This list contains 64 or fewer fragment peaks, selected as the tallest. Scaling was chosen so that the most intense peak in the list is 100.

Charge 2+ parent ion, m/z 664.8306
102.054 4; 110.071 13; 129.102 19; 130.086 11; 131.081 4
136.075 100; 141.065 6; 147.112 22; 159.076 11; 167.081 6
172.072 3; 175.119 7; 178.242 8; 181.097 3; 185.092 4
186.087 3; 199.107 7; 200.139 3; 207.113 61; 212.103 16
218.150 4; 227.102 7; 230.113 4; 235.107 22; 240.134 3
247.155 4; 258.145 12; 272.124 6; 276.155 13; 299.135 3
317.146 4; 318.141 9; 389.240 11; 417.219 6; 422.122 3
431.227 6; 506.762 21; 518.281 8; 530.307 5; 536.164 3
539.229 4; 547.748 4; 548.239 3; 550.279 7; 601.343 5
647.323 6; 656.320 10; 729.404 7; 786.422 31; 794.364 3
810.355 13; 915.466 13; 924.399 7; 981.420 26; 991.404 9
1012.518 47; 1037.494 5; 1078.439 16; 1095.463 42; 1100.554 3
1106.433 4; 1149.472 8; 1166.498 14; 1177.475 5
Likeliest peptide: GTASPEGGAALNQR
Estimated probability: 99%
Mods: none
Monoisotopic mass: 1327.6480 Da
Bonds covered: 10 of 13
Observed mass: 1327.647 Da
Specificity: one end was not made by the enzyme
Order taken from the database: G1-T2, G8-A9, N12-Q13
Peak identities: 1012.518: y(10), 786.422: y(8), 506.762: y(10)(2+), 212.103: b(3)-18, 915.466: y(9), 159.076: b(2), 656.320: prec-17(2+), 175.119: y(1), 550.279: y(11)(2+), 729.404: y(7), 417.219: y(3), 141.065: b(2)-18, 601.343: y(5), 530.307: y(4), 317.146: b(4), 230.113: b(3), 102.054: Imm-E, 131.081: a(2), 299.135: b(4)-18, 186.087: internal GGA

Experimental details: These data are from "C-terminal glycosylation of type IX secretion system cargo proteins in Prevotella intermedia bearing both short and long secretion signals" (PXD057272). The sample was obtained from Prevotella intermedia ATCC 25611 = DSM 20706. The sample: strain: ATCC 25611; medium: brain-heart infusion and tryptic soy broth with hemin, vitamin K and cysteine; time: 24 h growth. Protein digestion was performed with trypsin. Measurements were performed with Orbitrap Fusion Lumos as the instrument.